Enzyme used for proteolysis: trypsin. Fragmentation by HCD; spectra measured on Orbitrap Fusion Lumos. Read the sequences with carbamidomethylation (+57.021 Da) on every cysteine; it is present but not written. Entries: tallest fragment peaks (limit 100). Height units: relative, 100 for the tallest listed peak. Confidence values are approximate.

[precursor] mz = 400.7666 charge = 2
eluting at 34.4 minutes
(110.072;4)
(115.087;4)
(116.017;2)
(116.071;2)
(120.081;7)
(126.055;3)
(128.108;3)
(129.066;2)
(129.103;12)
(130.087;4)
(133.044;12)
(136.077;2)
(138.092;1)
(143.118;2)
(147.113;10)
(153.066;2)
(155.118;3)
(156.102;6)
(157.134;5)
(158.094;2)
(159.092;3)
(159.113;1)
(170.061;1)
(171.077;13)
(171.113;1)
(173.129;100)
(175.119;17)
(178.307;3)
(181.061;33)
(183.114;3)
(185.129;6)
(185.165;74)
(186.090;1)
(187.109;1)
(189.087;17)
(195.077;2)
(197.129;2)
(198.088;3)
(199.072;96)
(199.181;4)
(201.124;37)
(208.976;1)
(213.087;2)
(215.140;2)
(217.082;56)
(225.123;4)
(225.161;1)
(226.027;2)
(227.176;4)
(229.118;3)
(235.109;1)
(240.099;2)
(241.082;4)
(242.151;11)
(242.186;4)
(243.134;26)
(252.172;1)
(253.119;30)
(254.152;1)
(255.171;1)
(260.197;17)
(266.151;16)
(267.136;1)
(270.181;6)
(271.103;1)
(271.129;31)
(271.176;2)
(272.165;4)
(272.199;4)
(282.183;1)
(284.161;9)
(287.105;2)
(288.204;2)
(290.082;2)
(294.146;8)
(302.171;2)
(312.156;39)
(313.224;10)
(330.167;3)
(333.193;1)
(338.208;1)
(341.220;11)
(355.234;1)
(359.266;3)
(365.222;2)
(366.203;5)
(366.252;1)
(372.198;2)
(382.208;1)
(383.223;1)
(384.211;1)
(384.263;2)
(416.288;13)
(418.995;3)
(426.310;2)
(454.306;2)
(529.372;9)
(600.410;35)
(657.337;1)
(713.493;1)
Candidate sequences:
- SLALGVLK (confidence 99%)
Elemental formula: C37H69N9O10
Error: +2.4 ppm
Share of listed intensity explained: 30%
Bonds covered: 7 of 7
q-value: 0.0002
Neutral mass: 799.519 Da
Explained peaks:
y1-H2O 129.103
y1-NH3 130.087
y1 147.113
a2 173.129
b2-H2O 183.114
b2 201.124
int. ALG 242.151
y2-H2O 242.186
b3-H2O 254.152
y2 260.197
int. LGV 270.181
int. ALGV 341.220
int. LALG 355.234
y3 359.266
y4 416.288
y5 529.372
y6 600.410
y7 713.493